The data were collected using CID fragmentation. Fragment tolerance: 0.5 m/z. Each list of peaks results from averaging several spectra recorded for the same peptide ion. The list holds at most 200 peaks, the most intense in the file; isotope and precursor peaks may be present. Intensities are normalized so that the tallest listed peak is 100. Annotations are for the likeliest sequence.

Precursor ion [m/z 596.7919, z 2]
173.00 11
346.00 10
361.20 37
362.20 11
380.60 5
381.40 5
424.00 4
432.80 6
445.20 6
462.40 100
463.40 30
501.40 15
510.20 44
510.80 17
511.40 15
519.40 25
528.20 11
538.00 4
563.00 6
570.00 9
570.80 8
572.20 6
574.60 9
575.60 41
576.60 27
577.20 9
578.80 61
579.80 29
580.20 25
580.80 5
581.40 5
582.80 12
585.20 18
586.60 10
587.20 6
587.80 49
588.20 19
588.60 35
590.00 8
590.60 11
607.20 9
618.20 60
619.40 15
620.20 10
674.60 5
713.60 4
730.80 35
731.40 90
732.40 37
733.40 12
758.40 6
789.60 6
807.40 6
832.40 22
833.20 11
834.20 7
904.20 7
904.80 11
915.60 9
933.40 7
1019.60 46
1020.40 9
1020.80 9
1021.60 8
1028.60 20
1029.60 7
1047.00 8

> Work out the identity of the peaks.
361.20: y3+, 462.40: y4+, 575.60: y5+, 674.60: y6+, 789.60: y7+, 904.80: y8+, 1019.60: y9+, 510.20: y9++, 519.40: b4+, 618.20: b5+, 731.40: b6+, 832.40: b7+, 933.40: b8+, 445.20: y4-NH3+, 1028.60: b9-H2O+, 587.80: p-H2O++, 362.20: y3+ 13C, 463.40: y4+ 13C, 732.40: b6+ 13C, 1020.40: y9+ 13C, 1029.60: b9-H2O+ 13C

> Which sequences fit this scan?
{"(ac)-MDDDVLTTLK": "near certain"}

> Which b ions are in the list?
b4, b5, b6, b7 and b8.

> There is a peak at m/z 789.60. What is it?
m/z 789.60 is identified as y7+, representing the last 7 residues (DVLTTLK), charge 1+.